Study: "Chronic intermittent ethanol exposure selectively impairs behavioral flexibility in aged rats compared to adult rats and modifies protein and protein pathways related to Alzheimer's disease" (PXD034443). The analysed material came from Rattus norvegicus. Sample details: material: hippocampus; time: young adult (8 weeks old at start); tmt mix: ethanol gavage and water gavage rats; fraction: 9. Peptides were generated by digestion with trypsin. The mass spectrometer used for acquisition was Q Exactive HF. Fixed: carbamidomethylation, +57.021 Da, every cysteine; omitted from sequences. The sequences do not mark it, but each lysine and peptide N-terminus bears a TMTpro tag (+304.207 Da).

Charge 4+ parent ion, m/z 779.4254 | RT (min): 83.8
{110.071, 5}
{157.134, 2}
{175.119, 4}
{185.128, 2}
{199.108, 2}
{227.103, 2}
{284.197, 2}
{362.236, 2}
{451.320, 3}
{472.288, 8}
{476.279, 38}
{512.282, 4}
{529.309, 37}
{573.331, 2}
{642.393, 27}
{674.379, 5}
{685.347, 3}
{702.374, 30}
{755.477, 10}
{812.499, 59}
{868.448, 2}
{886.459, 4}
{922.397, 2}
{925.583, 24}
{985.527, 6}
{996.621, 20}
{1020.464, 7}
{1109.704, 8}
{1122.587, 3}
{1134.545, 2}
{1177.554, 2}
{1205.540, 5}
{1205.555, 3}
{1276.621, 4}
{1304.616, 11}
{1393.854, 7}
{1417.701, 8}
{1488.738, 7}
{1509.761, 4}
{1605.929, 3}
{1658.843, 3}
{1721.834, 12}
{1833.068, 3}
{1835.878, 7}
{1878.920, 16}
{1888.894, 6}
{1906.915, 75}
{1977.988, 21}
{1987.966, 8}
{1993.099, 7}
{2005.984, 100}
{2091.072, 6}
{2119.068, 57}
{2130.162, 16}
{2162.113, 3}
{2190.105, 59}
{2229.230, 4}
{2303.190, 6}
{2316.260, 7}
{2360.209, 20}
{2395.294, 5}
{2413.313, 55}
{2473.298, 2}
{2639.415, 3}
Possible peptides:
* GNPEPSVHCARPDGGAVLALGLLGPVTR, firm, 99%
Modifications: only the fixed ones
Formula: C129[13C]7H225N39[15N]2O40S
Mass error: -0.1 ppm
Bond coverage: 22 of 27
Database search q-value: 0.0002
Protein: Intercellular adhesion molecule 5 (Icam5, D4A435)
Protein positions: 435-462
Protein's organism: Rattus norvegicus
Order taken from the database: A10-R11, P12-D13, P25-T27
Marked peaks:
y1 +R: 175.12
y4 +PVT: 472.29
y5 +G: 529.31
y6 +L: 642.39
y7 +L: 755.48
y8 +G: 812.50
y9 +L: 925.58
y10 +A: 996.62
y11 +L: 1109.70
y15: 1393.85
y17 +PD: 1605.93
y19 +AR: 1833.07
y20 +C: 1993.10
y21 +H: 2130.16
y22 +V: 2229.23
y23 +S: 2316.26
y24 +P: 2413.31
y26 +PE: 2639.42
b1 +G: 362.24
b2 +N: 476.28
b3 +P: 573.33
b4 +E: 702.37
b6 +PS: 886.46
b7 +V: 985.53
b8 +H: 1122.59
b11 +CAR: 1509.76
b13 +PD: 1721.83
b15 +GG: 1835.88
b16 +A: 1906.92
b17 +V: 2005.98
b18 +L: 2119.07
b19 +A: 2190.11
b20 +L: 2303.19
b21 +G: 2360.21
b22 +L: 2473.30
y5-NH3: 512.28
y24-H2O: 2395.29
b4-NH3: 685.35
b6-H2O: 868.45
b16-H2O: 1888.89
b17-H2O: 1987.97
a4: 674.38
a16: 1878.92
a17: 1977.99
a18: 2091.07
a19: 2162.11
int. LA-CO: 157.13
int. LA: 185.13
int. PE-CO: 199.11
int. PE: 227.10
int. AVL: 284.20
imm H: 110.07